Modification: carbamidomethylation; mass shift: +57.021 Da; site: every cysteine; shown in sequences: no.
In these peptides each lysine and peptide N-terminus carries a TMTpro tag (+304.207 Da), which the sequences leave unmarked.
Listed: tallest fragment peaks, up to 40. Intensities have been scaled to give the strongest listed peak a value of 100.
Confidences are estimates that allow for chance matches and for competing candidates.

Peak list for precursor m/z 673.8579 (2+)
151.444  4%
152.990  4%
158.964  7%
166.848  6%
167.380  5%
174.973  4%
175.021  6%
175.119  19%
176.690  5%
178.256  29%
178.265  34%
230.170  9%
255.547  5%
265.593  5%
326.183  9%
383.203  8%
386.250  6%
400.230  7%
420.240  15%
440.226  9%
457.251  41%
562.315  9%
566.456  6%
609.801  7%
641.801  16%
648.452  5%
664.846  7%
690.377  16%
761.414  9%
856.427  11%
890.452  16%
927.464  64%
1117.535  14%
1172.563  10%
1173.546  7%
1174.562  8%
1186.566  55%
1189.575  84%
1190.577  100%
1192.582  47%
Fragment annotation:
  175.119 y(1)
  400.230 y(4)
  457.251 y(5)
  856.427 y(9)
  927.464 y(10)
  420.240 b(1)
  562.315 b(3)
  690.377 b(4)
  761.414 b(5)
  890.452 b(6)
  326.183 y(3)-NH3
  383.203 y(4)-NH3
  440.226 y(5)-NH3
  664.846 precursor-H2O++
Possible identities:
1) DAAQAEGGPAR: strong
Mods: only the fixed ones | Precursor error: +7.5 ppm | Intensity explained: 33% | Bond coverage: 8 of 10 | Protein match: Nitric oxide-associated protein 1 (Noa1, Q9JJG9) | Position in protein: 167-177 | Measured neutral mass: 1345.701 Da

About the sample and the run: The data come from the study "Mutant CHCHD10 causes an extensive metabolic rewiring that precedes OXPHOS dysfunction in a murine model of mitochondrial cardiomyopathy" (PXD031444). The sample material stems from Mus musculus. Sample conditions: material: heart. The proteins underwent trypsin digestion. Instrument: Orbitrap Fusion Lumos; fragmentation: HCD.